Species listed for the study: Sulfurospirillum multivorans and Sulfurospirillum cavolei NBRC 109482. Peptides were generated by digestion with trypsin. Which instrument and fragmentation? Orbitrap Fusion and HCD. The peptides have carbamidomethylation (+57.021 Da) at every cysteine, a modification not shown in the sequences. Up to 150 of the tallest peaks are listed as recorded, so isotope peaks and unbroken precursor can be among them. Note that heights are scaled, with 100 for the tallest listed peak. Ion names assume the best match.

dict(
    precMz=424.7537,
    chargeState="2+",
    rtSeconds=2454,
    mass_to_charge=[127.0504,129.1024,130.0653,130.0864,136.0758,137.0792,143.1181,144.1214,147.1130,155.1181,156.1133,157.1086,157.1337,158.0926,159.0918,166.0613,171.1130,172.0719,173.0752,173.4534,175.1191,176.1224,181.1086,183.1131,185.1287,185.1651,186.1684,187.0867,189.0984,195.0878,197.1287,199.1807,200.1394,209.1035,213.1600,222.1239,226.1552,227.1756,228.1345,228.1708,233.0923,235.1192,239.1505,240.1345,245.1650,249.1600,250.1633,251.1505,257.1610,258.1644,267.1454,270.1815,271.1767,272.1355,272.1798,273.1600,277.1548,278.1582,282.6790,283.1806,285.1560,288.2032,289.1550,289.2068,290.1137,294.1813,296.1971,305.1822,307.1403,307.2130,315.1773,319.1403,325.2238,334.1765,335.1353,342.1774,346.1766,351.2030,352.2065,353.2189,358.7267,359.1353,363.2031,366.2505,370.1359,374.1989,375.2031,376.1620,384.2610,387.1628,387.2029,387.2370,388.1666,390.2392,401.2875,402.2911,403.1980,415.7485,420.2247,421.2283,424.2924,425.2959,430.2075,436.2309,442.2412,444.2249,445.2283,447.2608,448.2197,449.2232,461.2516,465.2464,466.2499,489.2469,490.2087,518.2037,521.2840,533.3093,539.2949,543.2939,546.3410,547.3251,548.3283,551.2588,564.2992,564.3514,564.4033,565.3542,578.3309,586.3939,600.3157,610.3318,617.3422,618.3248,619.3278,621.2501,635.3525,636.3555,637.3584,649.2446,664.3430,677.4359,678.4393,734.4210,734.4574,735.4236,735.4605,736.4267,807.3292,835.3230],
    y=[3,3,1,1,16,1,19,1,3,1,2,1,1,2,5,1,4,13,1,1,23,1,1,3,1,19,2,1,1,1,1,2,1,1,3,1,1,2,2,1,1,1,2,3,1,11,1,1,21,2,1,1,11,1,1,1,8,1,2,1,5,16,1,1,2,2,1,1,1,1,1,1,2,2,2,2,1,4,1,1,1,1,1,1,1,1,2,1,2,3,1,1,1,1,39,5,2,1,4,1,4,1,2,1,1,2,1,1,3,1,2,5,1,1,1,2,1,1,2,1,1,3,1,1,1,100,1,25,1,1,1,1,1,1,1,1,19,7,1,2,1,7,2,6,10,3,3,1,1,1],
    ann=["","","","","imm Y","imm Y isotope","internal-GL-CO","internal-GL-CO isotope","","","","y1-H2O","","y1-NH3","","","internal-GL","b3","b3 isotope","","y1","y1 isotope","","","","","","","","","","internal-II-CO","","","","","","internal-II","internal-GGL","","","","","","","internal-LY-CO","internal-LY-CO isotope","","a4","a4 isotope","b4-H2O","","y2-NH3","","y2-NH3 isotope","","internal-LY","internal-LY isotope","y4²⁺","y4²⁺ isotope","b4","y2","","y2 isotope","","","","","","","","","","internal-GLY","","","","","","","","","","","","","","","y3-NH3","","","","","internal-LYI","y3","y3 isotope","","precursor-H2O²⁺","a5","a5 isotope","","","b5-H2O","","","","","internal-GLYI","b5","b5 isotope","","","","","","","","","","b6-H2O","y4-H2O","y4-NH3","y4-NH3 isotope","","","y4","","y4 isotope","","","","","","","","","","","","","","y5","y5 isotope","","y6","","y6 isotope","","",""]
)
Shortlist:
#1 GGGLYIIR, very strong
PTMs: none | Intensity explained: 68% | Bonds covered: 6 of 7 | Source protein: Formate dehydrogenase, catalytic subunit alpha FdhA (fdhA3, A0AA86AQU3) | Protein positions: 374-381 | Residues whose order the peaks leave open: none
Likely also present: DRDMMWIHAPHGTK (4+, m/z 424.45): y1 (147.11), b2 (272.14), y3 (305.18), b3 (387.16), y4 (442.24), b4 (518.20), y5 (539.29), y6 (610.33), b5 (649.24), b6 (835.32)